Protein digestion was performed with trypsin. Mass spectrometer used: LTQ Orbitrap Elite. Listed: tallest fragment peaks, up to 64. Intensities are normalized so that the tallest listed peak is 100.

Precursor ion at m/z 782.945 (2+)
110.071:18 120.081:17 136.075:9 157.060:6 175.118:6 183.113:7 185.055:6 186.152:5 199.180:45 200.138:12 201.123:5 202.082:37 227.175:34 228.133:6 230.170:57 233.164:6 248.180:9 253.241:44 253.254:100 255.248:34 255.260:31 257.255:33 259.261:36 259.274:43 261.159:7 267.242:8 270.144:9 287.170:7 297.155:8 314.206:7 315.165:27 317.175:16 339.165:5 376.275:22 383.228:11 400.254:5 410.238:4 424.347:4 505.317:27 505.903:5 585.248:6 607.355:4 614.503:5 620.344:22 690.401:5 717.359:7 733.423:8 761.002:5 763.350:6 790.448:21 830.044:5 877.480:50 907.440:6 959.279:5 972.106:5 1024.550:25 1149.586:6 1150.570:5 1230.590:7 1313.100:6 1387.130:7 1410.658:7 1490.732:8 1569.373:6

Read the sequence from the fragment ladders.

Precursor at m/z 782.945 and 2+, hence neutral mass 1563.875 Da.

In the y series, reading runs from the C-terminus and begins at water plus a proton (19.018):
y1 376.275: +357.257 = K(+229.16)
y2 505.317: +129.042 = E
y3 620.344: +115.027 = D
y4 733.423: +113.079 = L/I
y5 790.448: +57.025 = G
y6 877.480: +87.032 = S
y7 1024.550: +147.070 = F
Step from the final y ion to the whole peptide (MH+): 540.33 = a gap, left open

Here is the b series, read from the N-terminus and starting from a proton (1.007):
b2 227.175: +226.168 = perhaps L/I + L/I
b3 314.206: +87.031 = S

Joining the ladders at b 314.206 and y 1024.550: 227.13 = perhaps A + R, or L/I + N, or Q + V (order unknown)

That gives <gap 226.168>S<gap 227.13>FSGLDEK[+229.1629]; these steps do not settle the rest. Each L may be isoleucine.

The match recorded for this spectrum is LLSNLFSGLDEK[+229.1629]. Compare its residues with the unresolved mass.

The gap of 226.168 is LL, calculated 226.168.
The gap of 227.13 is NL, calculated 227.127.
Peptide mass: 1563.871 Da (calculated).

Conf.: very high
Fragment annotation: 120.081: Imm-F; 199.180: a2; 227.175: b2; 230.170: cleaved tag; 297.155: internal LSN-18; 314.206: b3; 315.165: internal LSN; 376.275: y1; 410.238: b4-18; 505.317: y2; 620.344: y3; 733.423: y4; 790.448: y5; 877.480: y6; 1024.550: y7